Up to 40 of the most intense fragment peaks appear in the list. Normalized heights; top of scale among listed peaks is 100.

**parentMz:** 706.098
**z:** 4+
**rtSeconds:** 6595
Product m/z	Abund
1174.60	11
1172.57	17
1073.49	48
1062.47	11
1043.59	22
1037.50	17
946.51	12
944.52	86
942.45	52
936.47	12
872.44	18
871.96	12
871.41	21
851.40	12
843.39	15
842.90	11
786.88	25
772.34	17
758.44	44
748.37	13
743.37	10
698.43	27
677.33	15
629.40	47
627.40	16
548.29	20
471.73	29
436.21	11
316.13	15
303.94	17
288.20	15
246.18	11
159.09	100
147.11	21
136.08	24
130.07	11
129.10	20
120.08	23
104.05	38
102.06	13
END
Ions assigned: {"288.20": "y2", "548.29": "y4", "677.33": "y5", "748.37": "y6", "1062.47": "y17++", "627.40": "b5", "698.43": "b6", "871.96": "b14++", "936.47": "b15++", "1037.50": "b17++", "102.06": "imm. E", "104.05": "imm. M", "120.08": "imm. F", "159.09": "imm. W"}
Possible identities:
  RPLFLAPDFDRWLDESDAEMELR, probability 0.90
Formula: C126H189N33O39S; Theoretical neutral mass: 2820.3541 Da; Share of listed intensity explained: 34%; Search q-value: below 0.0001; Protein's organism: Mus musculus; Precursor neutral mass: 2820.363 Da; Residues whose order the peaks leave open: R1-L5, P7-D14, S16-D17, M20-E21, L22-R23
Another precursor seems to contribute: YMHSGPVVAMVWEGLNVVK (3+), giving y1 147.11, y2 246.18, y6 629.40, y7 758.44, b8 871.41, b9 942.45, y8 944.52, y9 1043.59, b10 1073.49, b11 1172.57

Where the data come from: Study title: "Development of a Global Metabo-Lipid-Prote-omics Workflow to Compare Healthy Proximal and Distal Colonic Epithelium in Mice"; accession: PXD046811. Biological source: Mus musculus. Sample details: genotype: wild type; health: healthy. Proteins were digested with trypsin. Instrument used: Q Exactive HF-X. Fragmentation used: HCD.